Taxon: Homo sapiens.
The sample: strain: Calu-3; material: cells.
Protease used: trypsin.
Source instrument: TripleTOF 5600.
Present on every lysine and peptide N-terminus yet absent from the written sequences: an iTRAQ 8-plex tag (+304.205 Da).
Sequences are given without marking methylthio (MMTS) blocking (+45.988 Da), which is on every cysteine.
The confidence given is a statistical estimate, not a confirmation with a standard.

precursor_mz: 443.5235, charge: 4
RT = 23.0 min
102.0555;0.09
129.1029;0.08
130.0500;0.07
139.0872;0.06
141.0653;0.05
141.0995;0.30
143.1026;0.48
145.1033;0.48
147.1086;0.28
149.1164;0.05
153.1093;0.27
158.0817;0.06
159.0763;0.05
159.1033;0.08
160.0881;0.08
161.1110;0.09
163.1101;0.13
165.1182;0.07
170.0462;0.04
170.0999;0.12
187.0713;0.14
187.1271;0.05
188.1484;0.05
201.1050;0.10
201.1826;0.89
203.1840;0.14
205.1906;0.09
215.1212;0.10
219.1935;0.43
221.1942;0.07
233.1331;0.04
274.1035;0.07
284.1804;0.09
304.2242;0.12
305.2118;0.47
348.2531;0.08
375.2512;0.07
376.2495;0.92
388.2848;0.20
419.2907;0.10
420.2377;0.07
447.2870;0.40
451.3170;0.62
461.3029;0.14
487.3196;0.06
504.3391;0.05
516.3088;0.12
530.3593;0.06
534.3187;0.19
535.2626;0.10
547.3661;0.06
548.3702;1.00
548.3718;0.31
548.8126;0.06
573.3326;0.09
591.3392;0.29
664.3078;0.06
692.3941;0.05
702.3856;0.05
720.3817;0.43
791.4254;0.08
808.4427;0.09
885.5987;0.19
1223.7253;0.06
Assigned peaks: 548.3702 [y2], 376.2495 [b1], 451.3170 [y1], 305.2118 [intact tag], 720.3817 [b5], 447.2870 [b2], 591.3392 [b4], 534.3187 [b3], 516.3088 [b3-H2O], 419.2907 [a2], 573.3326 [b4-H2O], 102.0555 [immonium E], 791.4254 [b6], 348.2531 [a1], 274.1035 [int(SGE)], 530.3593 [y2-H2O], 1223.7253 [b7]
Top candidate: AASGEAKPK
Posterior probability: 0.99
Competing matches: none found
Elemental formula: C57[13C]21H135N20[15N]3O22
Theoretical neutral mass: 1770.0768 Da
Precursor mass error: -6.7 ppm
Explained intensity: 43%
Observed mass: 1770.065 Da